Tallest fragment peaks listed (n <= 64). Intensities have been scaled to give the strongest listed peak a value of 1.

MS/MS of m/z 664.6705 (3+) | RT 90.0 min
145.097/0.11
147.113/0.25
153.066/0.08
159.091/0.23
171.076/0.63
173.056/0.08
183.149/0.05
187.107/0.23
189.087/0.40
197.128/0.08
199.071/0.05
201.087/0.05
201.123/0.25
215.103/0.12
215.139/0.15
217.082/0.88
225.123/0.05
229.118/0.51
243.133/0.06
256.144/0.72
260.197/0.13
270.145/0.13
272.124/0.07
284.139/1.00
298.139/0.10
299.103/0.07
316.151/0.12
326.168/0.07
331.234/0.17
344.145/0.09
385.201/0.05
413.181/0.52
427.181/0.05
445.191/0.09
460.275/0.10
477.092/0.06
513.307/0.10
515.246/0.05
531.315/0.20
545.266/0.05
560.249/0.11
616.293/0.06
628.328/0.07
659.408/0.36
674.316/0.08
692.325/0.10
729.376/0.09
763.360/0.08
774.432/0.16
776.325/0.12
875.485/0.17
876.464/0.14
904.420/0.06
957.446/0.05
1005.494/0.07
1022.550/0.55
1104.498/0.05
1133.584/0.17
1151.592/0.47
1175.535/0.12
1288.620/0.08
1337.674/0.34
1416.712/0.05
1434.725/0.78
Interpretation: TDVELPWEFTDKAEALK - 99%
Modifications: none
Molecular formula: C91H138N20O30
Calculated monoisotopic mass: 1990.9888 Da
Cleavages seen: 15 of 16
Species: Priestia megaterium
Residues whose order the peaks leave open: T1-D2
Interpreted peaks:
| m/z | ion |
|---|---|
| 147.113 | y1 |
| 260.197 | y2 |
| 331.234 | y3 |
| 460.275 | y4 |
| 531.315 | y5 |
| 659.408 | y6 |
| 774.432 | y7 |
| 875.485 | y8 |
| 1022.550 | y9 |
| 1151.592 | y10 |
| 1337.674 | y11 |
| 1434.725 | y12 |
| 217.082 | b2 |
| 316.151 | b3 |
| 445.191 | b4 |
| 513.307 | y5-H2O |
| 1133.584 | y10-H2O |
| 1416.712 | y12-H2O |
| 199.071 | b2-H2O |
| 298.139 | b3-H2O |
| 427.181 | b4-H2O |
| 189.087 | a2 |
| 187.107 | internal-DV-CO |
| 201.087 | internal-AE |
| 201.123 | internal-VE-CO |
| 215.103 | internal-DV |
| 215.139 | internal-EL-CO |
| 225.123 | internal-EL-H2O |
| 229.118 | internal-VE |
| 243.133 | internal-EL |
| 256.144 | internal-PW-CO |
| 272.124 | internal-AEA |
| 284.139 | internal-PW |
| 344.145 | internal-DVE |
| 413.181 | internal-PWE |
| 560.249 | internal-PWEF |
| 776.325 | internal-PWEFTD |
| 159.091 | imm. W |

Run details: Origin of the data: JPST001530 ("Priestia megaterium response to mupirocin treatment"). The sample originates from Priestia megaterium NBRC 15308 = ATCC 14581. Sample conditions: strain: NBRC 15308 (ATCC 14581). Enzymatic digestion was performed using trypsin. The experiment used Q Exactive as its mass spectrometer.